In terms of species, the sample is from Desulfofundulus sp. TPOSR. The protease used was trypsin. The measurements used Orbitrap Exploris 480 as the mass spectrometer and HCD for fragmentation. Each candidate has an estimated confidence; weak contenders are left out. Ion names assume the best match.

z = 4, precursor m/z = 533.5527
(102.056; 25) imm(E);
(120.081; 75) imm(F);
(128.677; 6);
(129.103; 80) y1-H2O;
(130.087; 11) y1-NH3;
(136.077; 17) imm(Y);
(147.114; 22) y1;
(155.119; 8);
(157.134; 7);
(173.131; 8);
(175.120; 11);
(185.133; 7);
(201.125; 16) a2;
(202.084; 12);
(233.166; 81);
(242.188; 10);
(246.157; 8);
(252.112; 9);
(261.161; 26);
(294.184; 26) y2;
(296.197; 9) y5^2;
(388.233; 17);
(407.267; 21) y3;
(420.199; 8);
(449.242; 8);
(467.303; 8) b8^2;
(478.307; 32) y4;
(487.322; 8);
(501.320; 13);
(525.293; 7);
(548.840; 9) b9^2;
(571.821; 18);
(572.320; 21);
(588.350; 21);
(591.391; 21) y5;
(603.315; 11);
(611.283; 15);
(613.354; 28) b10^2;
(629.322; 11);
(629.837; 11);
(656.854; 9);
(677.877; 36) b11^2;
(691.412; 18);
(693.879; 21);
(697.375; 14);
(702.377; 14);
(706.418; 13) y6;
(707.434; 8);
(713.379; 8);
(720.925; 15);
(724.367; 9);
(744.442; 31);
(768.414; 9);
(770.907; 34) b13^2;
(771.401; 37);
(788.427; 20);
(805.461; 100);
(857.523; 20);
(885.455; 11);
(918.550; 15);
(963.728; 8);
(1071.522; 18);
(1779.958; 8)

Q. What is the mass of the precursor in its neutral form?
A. 2130.182 Da, from (m/z − 1.00728) × 4.

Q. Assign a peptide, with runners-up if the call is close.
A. {"LDLKPRPLYEEADLALFK": "99%"}

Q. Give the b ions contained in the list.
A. b8, b9, b10, b11 and b13.

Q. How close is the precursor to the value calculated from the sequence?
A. The calculated m/z is 533.5504, so the error is +4.3 ppm.

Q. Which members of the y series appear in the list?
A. y1, y2, y3, y4, y5 and y6.

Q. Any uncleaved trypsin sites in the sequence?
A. Zero missed sites.